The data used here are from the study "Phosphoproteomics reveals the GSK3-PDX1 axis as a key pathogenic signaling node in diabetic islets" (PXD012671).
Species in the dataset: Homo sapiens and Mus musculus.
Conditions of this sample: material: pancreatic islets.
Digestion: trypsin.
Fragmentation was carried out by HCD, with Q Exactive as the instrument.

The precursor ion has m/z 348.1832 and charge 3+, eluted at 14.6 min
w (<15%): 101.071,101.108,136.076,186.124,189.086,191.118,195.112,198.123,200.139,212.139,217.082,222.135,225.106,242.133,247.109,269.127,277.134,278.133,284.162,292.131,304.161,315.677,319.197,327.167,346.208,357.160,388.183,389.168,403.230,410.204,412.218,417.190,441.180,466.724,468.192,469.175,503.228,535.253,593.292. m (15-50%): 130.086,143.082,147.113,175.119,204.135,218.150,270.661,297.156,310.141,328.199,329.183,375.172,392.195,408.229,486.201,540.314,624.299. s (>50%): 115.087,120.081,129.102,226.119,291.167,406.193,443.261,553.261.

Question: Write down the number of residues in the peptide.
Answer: 9 amino acid residues.

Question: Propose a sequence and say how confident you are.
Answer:
1. KMDQPPQAK, 0.99

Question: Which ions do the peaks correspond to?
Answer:
ion	m/z
y1	147.113
y2	218.150
y3	346.208
y4	443.261
y4^2	222.135
y5	540.314
y5^2	270.661
b3	375.172
b4	503.228
y1-H2O	129.102
y1-NH3	130.086
y2-H2O	200.139
y3-H2O	328.199
y3-NH3	329.183
b2-H2O	242.133
b3-H2O	357.160
b4-NH3	486.201
b5-NH3^2	292.131
a1	101.108
internal PQA	297.156
imm(Q)	101.071

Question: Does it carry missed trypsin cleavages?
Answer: Yes, 1: after K1.

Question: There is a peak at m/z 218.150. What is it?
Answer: The ion observed at m/z 218.150 is y2. It represents the last 2 residues (AK), charge 1+.